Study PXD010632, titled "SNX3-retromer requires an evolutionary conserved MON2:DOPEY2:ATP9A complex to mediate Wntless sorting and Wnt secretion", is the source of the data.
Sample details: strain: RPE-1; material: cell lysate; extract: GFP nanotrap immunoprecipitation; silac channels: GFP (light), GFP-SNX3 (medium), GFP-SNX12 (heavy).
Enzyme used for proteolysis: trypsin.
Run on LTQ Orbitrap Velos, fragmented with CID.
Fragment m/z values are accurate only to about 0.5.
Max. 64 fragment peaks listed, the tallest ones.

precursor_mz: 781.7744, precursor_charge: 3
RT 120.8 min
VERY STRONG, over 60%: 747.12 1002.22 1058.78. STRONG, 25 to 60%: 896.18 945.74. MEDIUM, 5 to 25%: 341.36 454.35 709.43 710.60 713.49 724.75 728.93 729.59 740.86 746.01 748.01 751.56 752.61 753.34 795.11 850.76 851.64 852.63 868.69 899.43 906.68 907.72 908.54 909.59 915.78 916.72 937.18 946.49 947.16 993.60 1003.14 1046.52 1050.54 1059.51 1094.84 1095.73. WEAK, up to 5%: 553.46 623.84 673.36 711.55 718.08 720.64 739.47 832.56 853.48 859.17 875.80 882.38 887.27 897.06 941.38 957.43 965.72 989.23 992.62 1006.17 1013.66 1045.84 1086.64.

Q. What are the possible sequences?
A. NILLVSDGHLQDESLTLQLVK[Label:13C(6)15N(2)]
ID confidence: 99%

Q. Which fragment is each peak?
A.
- b3, 341.36
- b4, 454.35
- b5, 553.46
- y6, 709.43
- y6 isotope, 710.60
- y14++, 795.11
- y15++, 852.63
- y16++, 896.18
- y17++, 945.74
- y18++, 1002.22
- y19++, 1058.78

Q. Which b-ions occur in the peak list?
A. b3, b4 and b5.